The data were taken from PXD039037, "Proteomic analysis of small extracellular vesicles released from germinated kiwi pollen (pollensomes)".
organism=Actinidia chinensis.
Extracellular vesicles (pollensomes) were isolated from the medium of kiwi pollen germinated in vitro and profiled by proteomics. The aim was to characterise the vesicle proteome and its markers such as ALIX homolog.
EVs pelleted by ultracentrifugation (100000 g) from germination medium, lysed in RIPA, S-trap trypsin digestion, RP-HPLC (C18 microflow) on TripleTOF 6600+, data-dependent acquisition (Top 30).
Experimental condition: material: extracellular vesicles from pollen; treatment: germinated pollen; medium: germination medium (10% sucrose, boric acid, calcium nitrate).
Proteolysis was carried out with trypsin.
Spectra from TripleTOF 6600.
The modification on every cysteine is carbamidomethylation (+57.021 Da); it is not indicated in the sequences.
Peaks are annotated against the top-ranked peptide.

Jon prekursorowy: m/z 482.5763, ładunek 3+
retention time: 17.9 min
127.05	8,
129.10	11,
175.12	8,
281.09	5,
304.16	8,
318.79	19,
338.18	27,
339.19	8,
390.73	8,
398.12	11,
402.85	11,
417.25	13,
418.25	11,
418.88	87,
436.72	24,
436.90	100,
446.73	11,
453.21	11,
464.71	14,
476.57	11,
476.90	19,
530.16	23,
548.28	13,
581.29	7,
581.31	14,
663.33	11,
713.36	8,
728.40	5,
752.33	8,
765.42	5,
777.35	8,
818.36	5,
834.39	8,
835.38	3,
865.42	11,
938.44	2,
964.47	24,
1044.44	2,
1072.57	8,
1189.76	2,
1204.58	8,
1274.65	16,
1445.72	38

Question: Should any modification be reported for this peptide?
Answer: No modifications to list.

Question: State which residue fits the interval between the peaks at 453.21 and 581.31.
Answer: Gap 128.10: lysine (K), residue mass 128.09.

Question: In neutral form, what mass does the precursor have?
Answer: Evaluating 3 × (m/z − 1.00728) gives 1444.707 Da.

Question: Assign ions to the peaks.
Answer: y(1) at 175.12, y(2) at 338.18, y(3) at 453.21, y(4) at 581.31, y(6) at 765.42, y(9) at 1072.57, y(11) at 1274.65, b(8) at 752.33, b(9) at 865.42, precursor-18^3+ at 476.57, precursor-17^3+ at 476.90, precursor at 1445.72

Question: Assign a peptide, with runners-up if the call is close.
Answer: GNSDHVAAIKDYR - firm, 99%

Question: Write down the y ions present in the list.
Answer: y1, y2, y3, y4, y6, y9 and y11.

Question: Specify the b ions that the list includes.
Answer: b8 and b9.

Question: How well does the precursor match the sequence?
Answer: Calculated m/z: 482.5759; error: +0.8 ppm.